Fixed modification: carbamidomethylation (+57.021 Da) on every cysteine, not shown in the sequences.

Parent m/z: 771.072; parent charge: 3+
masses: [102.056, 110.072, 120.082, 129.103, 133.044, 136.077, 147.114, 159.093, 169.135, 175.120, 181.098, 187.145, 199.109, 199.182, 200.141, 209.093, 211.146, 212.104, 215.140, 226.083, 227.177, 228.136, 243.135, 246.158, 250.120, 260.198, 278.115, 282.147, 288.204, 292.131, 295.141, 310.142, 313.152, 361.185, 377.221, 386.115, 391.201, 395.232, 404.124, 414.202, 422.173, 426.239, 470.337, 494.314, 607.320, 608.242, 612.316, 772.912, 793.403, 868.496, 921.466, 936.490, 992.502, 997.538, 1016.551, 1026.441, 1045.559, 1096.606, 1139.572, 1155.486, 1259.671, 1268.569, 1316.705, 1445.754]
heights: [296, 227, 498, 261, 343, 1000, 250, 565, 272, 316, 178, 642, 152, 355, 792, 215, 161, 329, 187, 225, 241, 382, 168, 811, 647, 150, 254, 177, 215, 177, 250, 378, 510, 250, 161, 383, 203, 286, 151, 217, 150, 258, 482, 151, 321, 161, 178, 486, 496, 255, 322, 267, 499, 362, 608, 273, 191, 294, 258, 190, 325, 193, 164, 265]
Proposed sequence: EPTIPNTLWYVESSSHPLLK (90%)
Monoisotopic mass: 2310.1896 Da
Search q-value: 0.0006
Protein: Dolichyl-phosphate-mannose--protein mannosyltransferase 5 (PMT5, Q5ACU3)
Position in protein: 482-501
Measured neutral mass: 2310.194 Da
Order taken from the database: E1-L8, S13-H16
Assignments:
- 136.077: imm(Y)
- 187.145: y3++
- 159.093: imm(W)
- 313.152: int PNT
- 470.337: y4+
- 310.142: b3-H2O+
- 997.538: y9+
- 1259.671: y11+
- 102.056: a1+
- 1096.606: y10+
- 1445.754: y12+
- 129.103: y1-H2O+
- 426.239: y8-NH3++
- 868.496: y8+
- 147.114: y1+
- 295.141: int PNT-H2O
- 110.072: imm(H)
- 209.093: b2-H2O+
- 612.316: int PNTLW
- 199.109: a2+
- 260.198: y2+
Likely co-fragmented peptide: ENCFAQWFVDAR, 2+, precursor 771.85. Ions: y1+ 175.120, y2+ 246.158, y3+ 361.185, b3+ 404.124, y5+ 607.320, y6+ 793.403, y7+ 921.466, y8+ 992.502, y9+ 1139.572

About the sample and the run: The sample under study is from Candida albicans. Digestion enzyme: trypsin. These are HCD spectra acquired on LTQ Orbitrap Elite.